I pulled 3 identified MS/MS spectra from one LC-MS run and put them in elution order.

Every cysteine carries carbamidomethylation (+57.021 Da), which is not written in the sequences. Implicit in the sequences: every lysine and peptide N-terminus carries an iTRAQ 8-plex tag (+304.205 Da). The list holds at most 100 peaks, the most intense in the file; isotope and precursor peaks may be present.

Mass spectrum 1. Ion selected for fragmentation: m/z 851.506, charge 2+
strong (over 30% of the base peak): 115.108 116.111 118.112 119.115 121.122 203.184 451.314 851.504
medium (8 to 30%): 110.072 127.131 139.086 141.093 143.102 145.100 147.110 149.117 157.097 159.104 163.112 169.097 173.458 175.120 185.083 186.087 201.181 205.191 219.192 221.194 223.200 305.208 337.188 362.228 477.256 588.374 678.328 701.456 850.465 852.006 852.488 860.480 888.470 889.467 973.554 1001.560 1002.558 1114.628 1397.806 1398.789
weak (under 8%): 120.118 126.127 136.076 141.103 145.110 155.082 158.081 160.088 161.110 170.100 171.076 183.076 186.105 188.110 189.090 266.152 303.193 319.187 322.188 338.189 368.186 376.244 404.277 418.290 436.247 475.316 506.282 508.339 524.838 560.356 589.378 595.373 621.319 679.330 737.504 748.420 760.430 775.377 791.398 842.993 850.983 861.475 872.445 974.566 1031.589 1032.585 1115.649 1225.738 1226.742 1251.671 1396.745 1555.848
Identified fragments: 451.314 y1 +K, 588.374 y2 +H, 701.456 y3 +I, 1225.738 y9, 362.228 b1 +G, 477.256 b2 +D, 621.319 b4 +SG, 678.328 b5 +G, 775.377 b6 +P, 888.470 b7 +L, 1001.560 b8 +I, 1114.628 b9 +I, 1251.671 b10 +H, 973.554 a8, 842.993 p-NH3++, 851.504 p++, 110.072 immonium H, 305.208 intact tag, 115.108 tag reporter, 116.111 tag reporter, 118.112 tag reporter, 119.115 tag reporter, 120.118 tag reporter, 121.122 tag reporter, 589.378 y2 isotope, 679.330 b5 isotope, 852.006 p++ isotope, 889.467 b7 isotope, 1002.558 b8 isotope, 1226.742 y9 isotope
Ranking:
1. GDSGGPLIIHK (0.99)
Modified residues: only the fixed ones
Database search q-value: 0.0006
Observed mass: 1700.997 Da
Stretches of unproven order: S3-G4

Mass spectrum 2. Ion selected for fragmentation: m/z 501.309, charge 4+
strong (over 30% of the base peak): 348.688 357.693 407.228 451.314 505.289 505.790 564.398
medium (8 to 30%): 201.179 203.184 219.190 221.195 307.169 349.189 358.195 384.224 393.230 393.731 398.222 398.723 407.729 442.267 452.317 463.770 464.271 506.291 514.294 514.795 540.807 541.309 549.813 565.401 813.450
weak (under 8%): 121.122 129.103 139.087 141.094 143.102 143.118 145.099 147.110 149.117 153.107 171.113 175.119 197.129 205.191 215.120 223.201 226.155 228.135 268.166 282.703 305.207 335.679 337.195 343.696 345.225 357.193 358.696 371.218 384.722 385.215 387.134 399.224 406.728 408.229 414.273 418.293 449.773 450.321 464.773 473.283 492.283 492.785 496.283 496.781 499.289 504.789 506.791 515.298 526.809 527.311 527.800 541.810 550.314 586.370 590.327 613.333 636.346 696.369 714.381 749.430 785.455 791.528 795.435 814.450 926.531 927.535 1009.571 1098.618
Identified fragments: 451.314 y1 +K, 564.398 y2 +L, 282.703 y2++, 791.528 y5 +GGI, 442.267 b1 +H, 499.289 b2 +G, 613.333 b3 +N, 307.169 b3++, 714.381 b4 +T, 357.693 b4++, 813.450 b5 +V, 407.228 b5++, 926.531 b6 +L, 463.770 b6++, 514.294 b7++ +T, 1098.618 b8 +A, 549.813 b8++, 696.369 b4-H2O, 348.688 b4-H2O++, 795.435 b5-H2O, 398.222 b5-H2O++, 1009.571 b7-H2O, 505.289 b7-H2O++, 540.807 b8-H2O++, 414.273 a1, 785.455 a5, 143.118 int(LG-CO), 171.113 int(LG), 228.135 int(LGG), 121.122 tag reporter, 349.189 b4-H2O++ isotope, 358.195 b4++ isotope, 358.696 b4++ 2nd isotope, 398.723 b5-H2O++ isotope, 399.224 b5-H2O++ 2nd isotope, 407.729 b5++ isotope, 408.229 b5++ 2nd isotope, 452.317 y1 isotope, 464.271 b6++ isotope, 464.773 b6++ 2nd isotope, 505.790 b7-H2O++ isotope, 506.291 b7-H2O++ 2nd isotope, 506.791 b7-H2O++ 3rd isotope, 514.795 b7++ isotope, 515.298 b7++ 2nd isotope, 541.309 b8-H2O++ isotope, 541.810 b8-H2O++ 2nd isotope, 550.314 b8++ isotope, 565.401 y2 isotope, 814.450 b5 isotope, 927.535 b6 isotope
Ranking:
1. HGNTVLTALGGILK (0.99)
Modified residues: only the fixed ones
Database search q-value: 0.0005
Observed mass: 2001.207 Da
Stretches of unproven order: G10-I12

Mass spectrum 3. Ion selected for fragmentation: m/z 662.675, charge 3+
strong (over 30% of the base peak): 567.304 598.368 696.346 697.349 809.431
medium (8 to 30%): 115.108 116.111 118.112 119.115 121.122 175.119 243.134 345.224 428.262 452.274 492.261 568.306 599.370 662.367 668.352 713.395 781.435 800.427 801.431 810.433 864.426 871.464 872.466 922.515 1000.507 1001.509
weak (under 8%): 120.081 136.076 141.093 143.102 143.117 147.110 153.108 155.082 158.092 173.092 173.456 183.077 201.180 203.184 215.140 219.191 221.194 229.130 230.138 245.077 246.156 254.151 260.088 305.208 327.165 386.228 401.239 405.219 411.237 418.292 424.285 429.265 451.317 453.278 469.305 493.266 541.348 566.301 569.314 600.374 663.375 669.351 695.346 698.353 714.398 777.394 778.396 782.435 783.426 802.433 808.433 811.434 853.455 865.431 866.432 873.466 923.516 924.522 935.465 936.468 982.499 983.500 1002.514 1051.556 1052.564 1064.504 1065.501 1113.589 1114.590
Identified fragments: 175.119 y1 +R, 246.156 y2 +A, 345.224 y3 +V, 492.261 y4 +M[+15.9949], 777.394 y7 +DGI, 864.426 y8 +S, 935.465 y9 +A, 1064.504 y10 +E, 452.274 b1 +F, 567.304 b2 +D, 696.346 b3 +E, 809.431 b4 +I, 922.515 b5 +L, 1051.556 b6 +E, 158.092 y1-NH3, 229.130 y2-NH3, 428.262 y4-CH4SO, 541.348 y5-CH4SO, 598.368 y6-CH4SO, 713.395 y7-CH4SO, 800.427 y8-CH4SO, 871.464 y9-CH4SO, 1000.507 y10-CH4SO, 1113.589 y11-CH4SO, 424.285 a1, 668.352 a3, 781.435 a4, 215.140 int(EI-CO), 243.134 int(EI), 245.077 int(DE), 260.088 int(SDG), 115.108 tag reporter, 116.111 tag reporter, 118.112 tag reporter, 119.115 tag reporter, 121.122 tag reporter, 429.265 y4-CH4SO isotope, 453.278 b1 isotope, 493.266 y4 isotope, 568.306 b2 isotope, 569.314 b2 2nd isotope, 599.370 y6-CH4SO isotope, 600.374 y6-CH4SO 2nd isotope, 669.351 a3 isotope, 697.349 b3 isotope, 698.353 b3 2nd isotope, 714.398 y7-CH4SO isotope, 778.396 y7 isotope, 782.435 a4 isotope, 801.431 y8-CH4SO isotope, 802.433 y8-CH4SO 2nd isotope, 810.433 b4 isotope, 811.434 b4 2nd isotope, 865.431 y8 isotope, 866.432 y8 2nd isotope, 872.466 y9-CH4SO isotope, 873.466 y9-CH4SO 2nd isotope, 923.516 b5 isotope, 924.522 b5 2nd isotope, 936.468 y9 isotope, 1001.509 y10-CH4SO isotope, 1002.514 y10-CH4SO 2nd isotope, 1052.564 b6 isotope, 1065.501 y10 isotope, 1114.590 y11-CH4SO isotope
Ranking:
1. FDEILEASDGIM[+15.9949]VAR (0.99)
Modified residues: oxidation on M12
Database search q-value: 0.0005
Observed mass: 1985.003 Da
Stretches of unproven order: D9-I11

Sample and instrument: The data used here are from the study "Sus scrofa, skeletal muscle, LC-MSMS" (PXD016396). Taxonomy: Sus scrofa domesticus. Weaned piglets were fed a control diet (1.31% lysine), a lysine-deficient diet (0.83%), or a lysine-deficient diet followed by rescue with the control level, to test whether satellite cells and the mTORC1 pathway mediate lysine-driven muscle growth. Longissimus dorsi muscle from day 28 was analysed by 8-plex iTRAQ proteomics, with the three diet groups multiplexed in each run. The sample: run type: fraction series; strain: Duroc x Landrace x Large White crossbred; material: longissimus dorsi skeletal muscle; multiplexed diets: control (1.31% lysine), lysine deficiency (0.83% lysine), lysine rescue, pooled reference; fraction: 14. The peptides result from digestion with trypsin. The instrument was Orbitrap Fusion, and the fragmentation method was HCD.